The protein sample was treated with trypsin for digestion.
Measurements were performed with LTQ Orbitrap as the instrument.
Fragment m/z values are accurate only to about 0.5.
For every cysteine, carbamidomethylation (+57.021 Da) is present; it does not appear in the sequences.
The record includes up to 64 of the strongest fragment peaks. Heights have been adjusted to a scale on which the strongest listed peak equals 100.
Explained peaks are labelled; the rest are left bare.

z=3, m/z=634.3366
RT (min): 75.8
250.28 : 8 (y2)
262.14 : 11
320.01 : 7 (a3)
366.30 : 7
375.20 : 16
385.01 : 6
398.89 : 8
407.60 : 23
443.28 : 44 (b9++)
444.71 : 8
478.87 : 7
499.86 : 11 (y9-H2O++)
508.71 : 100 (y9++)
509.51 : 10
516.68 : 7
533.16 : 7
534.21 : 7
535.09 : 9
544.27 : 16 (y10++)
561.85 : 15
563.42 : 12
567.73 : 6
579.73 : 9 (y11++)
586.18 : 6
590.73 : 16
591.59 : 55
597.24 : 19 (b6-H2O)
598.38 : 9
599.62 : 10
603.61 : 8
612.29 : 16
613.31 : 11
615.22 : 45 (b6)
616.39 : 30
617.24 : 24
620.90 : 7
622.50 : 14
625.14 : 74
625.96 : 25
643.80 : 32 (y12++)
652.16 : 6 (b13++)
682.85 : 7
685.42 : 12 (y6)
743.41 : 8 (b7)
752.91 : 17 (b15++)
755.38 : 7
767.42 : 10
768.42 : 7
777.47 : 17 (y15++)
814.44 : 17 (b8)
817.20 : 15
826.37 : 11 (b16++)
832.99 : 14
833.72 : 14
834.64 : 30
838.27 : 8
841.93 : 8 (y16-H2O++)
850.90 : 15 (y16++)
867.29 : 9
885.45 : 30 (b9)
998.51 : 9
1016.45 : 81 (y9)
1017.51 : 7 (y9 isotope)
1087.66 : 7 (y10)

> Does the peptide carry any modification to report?
Yes, specifically a heavy SILAC label on K18.

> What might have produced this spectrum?
  ISFPAVQAAPSFSNSFPK[Label:13C(6)] (99%)